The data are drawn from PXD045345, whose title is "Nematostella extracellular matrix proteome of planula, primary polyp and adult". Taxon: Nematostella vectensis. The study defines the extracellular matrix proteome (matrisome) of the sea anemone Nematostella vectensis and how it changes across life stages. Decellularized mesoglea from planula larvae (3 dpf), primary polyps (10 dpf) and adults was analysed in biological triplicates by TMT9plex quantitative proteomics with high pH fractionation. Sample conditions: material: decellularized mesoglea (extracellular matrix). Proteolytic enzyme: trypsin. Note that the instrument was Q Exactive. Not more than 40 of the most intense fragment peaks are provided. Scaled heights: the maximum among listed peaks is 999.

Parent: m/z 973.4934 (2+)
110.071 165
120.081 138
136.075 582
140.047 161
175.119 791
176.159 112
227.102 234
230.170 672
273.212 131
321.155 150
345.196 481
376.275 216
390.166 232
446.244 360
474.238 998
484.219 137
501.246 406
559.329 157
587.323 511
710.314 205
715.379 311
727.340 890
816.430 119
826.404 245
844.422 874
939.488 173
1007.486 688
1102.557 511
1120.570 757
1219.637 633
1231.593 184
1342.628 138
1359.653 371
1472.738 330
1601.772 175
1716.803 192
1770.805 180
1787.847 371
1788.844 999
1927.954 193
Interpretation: [TMT6plex]-DEIQEYLVPEYYR [0.99]
Elemental formula: C87[13C]4H133N18[15N]O28 | Precursor error: +2.6 ppm | Bond coverage: 10 of 12 | Organism: Nematostella vectensis | Order not shown by the fragments: P9-E10
Interpreted peaks:
110.071 165 unknown
120.081 138 unknown
136.075 582 imm. Y
140.047 161 unknown
175.119 791 y1+
176.159 112 unknown
227.102 234 int PE
230.170 672 intact tag
273.212 131 unknown
321.155 150 y2-NH3+
345.196 481 b1+
376.275 216 unknown
390.166 232 int PEY
446.244 360 a2+
474.238 998 b2+
484.219 137 y3-NH3+
501.246 406 y3+
559.329 157 a3+
587.323 511 b3+
710.314 205 y5-NH3+
715.379 311 b4+
727.340 890 y5+
816.430 119 a5+
826.404 245 y6+
844.422 874 b5+
939.488 173 y7+
1007.486 688 b6+
1102.557 511 y8+
1120.570 757 b7+
1219.637 633 b8+
1231.593 184 y9+
1342.628 138 y10-NH3+
1359.653 371 y10+
1472.738 330 y11+
1601.772 175 y12+
1716.803 192 unknown
1770.805 180 unknown
1787.847 371 unknown
1788.844 999 unknown
1927.954 193 unknown